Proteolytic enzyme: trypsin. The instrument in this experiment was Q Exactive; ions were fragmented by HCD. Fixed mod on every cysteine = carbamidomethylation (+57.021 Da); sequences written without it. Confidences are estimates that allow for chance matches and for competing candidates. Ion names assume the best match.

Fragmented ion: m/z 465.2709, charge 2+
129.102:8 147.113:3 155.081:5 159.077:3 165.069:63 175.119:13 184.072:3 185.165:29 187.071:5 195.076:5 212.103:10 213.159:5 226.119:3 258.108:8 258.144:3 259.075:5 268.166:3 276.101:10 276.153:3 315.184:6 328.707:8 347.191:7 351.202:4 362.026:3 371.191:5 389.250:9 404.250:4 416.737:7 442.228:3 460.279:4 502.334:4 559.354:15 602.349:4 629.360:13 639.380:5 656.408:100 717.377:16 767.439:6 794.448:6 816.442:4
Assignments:
185.165,a2
717.377,y7
129.102,y1-H2O
347.191,y3
213.159,b2
460.279,y4
816.442,y8
602.349,y6
276.153,y2
147.113,y1
258.144,y2-H2O
Proposed peptide: LVDAALAEK, very high
Monoisotopic mass: 928.5229 Da | Precursor error: +4.6 ppm | Matched intensity: 20% | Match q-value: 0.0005 | Measured neutral mass: 928.527 Da | Order not shown by the fragments: none